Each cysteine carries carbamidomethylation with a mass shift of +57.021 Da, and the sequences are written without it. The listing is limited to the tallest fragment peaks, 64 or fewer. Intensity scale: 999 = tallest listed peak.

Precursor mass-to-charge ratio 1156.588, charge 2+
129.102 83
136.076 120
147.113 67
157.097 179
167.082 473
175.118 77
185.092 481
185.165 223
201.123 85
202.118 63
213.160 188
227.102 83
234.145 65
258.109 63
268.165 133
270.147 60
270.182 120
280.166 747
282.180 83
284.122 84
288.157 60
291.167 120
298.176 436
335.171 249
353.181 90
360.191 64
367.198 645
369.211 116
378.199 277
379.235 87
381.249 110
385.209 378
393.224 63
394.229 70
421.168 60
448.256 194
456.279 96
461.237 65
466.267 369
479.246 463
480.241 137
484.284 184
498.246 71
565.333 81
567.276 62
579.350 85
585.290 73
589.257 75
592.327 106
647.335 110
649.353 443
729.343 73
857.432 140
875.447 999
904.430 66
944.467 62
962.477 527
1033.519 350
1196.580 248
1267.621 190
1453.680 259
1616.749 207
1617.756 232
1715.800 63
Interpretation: VLPSLSVYGEAYASPEGLTSGSK
Confidence: 95%
PTMs: none
Calculated monoisotopic mass: 2311.1584 Da
Bond coverage: 16 of 22
Protein match: Exported protein (PMI1739, B4EZ36)
Protein positions: 107-129
Organism: Proteus mirabilis
Measured neutral mass: 2311.161 Da
Stretches of unproven order: V1-L2, P3-S6, G9-E10, P15-E16
Matched peaks:
129.102 83 y(1)-H2O
136.076 120 Imm-Y
147.113 67 y(1)
157.097 179 int PS-CO
167.082 473 int PS-H2O
175.118 77 ?
185.092 481 int PS
185.165 223 a(2)
201.123 85 int SL
202.118 63 ?
213.160 188 b(2)
227.102 83 int PE
234.145 65 y(2)
258.109 63 int GEA
268.165 133 ?
270.147 60 int SLS-H2O
270.182 120 ?
280.166 747 int LPS-H2O
282.180 83 ?
284.122 84 int PEG
288.157 60 int SLS
291.167 120 y(3)
298.176 436 int LPS
335.171 249 ?
353.181 90 ?
360.191 64 y(4)-H2O
367.198 645 ?
369.211 116 ?
378.199 277 y(4)
379.235 87 b(4)-H2O
381.249 110 ?
385.209 378 int PSLS
393.224 63 ?
394.229 70 ?
421.168 60 ?
448.256 194 ?
456.279 96 ?
461.237 65 y(5)-H2O
466.267 369 ?
479.246 463 y(5)
480.241 137 ?
484.284 184 ?
498.246 71 ?
565.333 81 ?
567.276 62 ?
579.350 85 b(6)-H2O
585.290 73 int PEGLTS
589.257 75 ?
592.327 106 y(6)
647.335 110 ?
649.353 443 y(7)
729.343 73 ?
857.432 140 y(9)-H2O
875.447 999 y(9)
904.430 66 ?
944.467 62 y(10)-H2O
962.477 527 y(10)
1033.519 350 y(11)
1196.580 248 y(12)
1267.621 190 y(13)
1453.680 259 y(15)
1616.749 207 y(16)
1617.756 232 y(16) isotope
1715.800 63 y(17)

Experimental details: Organisms in this study: Candida albicans and Proteus mirabilis HI4320. Recorded for this sample: strain: HI4320; medium: KBM cell culture medium; treatment: none (unconditioned medium); time: 5 h. Protease for the digest: trypsin. Data were collected on Q Exactive HF.